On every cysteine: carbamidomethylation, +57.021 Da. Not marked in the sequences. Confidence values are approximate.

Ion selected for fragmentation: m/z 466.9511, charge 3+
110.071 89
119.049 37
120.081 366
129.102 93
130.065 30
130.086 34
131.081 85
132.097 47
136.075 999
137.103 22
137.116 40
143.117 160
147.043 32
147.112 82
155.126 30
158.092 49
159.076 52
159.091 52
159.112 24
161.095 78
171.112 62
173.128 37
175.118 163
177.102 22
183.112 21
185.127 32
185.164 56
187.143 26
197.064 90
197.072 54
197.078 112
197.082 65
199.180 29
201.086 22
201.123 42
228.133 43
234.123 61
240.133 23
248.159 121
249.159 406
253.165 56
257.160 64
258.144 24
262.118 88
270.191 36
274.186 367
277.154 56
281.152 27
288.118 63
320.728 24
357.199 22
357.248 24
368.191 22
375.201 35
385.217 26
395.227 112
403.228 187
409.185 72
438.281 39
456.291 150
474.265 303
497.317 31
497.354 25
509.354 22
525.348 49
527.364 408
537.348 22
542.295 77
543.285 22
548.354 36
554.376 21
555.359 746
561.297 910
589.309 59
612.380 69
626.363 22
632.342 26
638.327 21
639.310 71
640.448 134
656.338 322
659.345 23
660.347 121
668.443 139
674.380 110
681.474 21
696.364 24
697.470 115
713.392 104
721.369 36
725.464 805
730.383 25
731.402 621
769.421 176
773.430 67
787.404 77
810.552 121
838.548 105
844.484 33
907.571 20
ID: IRVSVIGLSAEVR
How sure: confident
PTMs: none
Chemical formula: C61H111N19O18
Error: -2.8 ppm
Matched intensity: 56%
Neutral mass: 1397.831 Da
Order not shown by the fragments: I1-R2, V3-S4
Fragment annotation:
internal SA-CO	131.081
internal IG-CO	143.117
y1-NH3	158.092
internal SA	159.076
internal IG	171.112
internal LS-CO	173.128
y1	175.118
internal LS-H2O	183.112
internal AE	201.086
internal LS	201.123
internal GLS-H2O	240.133
b2-NH3	253.165
y2-NH3	257.160
internal GLS	258.144
b2	270.191
y2	274.186
y5²⁺	281.152
internal SAE	288.118
y7-H2O²⁺	357.199
y3-H2O	385.217
y3	403.228
b4-H2O	438.281
b4	456.291
y4	474.265
a5	527.364
b5-H2O	537.348
y5-H2O	543.285
b5	555.359
y5	561.297
a6	640.448
b6	668.443
y6	674.380
a7	697.470
y7-H2O	713.392
b7	725.464
y7	731.402
a8	810.552
b8	838.548
y8	844.484
b9-H2O	907.571

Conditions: Derived from Homo sapiens. Sample conditions: strain: HEK293; material: cells; method: SILAC labelling; fraction: 12. Digestion: trypsin. Fragment ions were generated by HCD.